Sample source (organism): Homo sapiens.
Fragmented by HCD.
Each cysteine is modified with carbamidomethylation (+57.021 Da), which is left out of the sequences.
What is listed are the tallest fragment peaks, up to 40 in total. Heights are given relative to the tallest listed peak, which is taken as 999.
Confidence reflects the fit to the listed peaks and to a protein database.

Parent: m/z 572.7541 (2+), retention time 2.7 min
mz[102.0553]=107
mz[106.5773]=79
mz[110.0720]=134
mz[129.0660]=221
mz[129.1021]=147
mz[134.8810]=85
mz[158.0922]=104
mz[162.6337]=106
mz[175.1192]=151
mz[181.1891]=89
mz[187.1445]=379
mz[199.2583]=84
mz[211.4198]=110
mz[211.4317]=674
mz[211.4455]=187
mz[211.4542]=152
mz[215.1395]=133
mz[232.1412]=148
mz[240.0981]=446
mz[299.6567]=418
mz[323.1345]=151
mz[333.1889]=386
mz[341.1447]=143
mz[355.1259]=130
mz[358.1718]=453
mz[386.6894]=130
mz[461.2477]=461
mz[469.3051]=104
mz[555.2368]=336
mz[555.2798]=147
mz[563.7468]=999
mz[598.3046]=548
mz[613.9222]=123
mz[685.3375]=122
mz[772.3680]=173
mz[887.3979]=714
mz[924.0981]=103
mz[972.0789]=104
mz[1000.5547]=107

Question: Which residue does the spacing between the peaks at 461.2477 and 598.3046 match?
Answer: Delta = 137.0569; match: histidine (H) (residue mass 137.0589).

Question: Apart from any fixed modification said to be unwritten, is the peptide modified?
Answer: Modifications to report: none.

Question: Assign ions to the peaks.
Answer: 175.12 [y1], 232.14 [y2], 333.19 [y3], 461.25 [y4], 598.30 [y5], 299.66 [y5^2+], 685.34 [y6], 772.37 [y7], 386.69 [y7^2+], 887.40 [y8], 158.09 [y1-17], 240.10 [b2-18], 355.13 [b3-18], 102.06 [a1], 563.75 [prec-18^2+], 110.07 [imm. H]

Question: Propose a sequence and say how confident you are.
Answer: EQDSSHQTGR
Reliability: secure, 99%